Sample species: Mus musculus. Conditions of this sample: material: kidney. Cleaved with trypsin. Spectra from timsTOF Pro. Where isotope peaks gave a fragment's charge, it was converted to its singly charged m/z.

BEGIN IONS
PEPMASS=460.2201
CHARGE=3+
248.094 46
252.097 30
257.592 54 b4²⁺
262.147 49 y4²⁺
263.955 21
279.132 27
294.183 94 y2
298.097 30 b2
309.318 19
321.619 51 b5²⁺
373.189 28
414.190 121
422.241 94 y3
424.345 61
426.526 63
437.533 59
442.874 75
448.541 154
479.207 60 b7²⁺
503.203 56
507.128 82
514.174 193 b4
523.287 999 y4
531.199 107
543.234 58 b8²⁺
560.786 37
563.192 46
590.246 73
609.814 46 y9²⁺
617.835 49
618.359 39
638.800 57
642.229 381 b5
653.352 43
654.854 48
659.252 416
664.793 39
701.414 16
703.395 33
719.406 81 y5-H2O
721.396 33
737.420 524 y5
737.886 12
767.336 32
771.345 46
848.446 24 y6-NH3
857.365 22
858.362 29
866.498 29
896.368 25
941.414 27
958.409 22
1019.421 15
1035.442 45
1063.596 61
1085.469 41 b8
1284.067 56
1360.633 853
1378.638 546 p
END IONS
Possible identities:
1) C[Carbamidomethyl]HSEQK[hydroxyisobutyryl]TQFK | 90%
Formula: C58H91N17O20S; Bonds covered: 7 of 9; Protein match: Na(+)/H(+) exchange regulatory cofactor NHE-RF3 (Pdzk1, Q9JIL4); Protein positions: 219-228; Taxon: Mus musculus; Order not shown by the fragments: S3-E4, F9-K10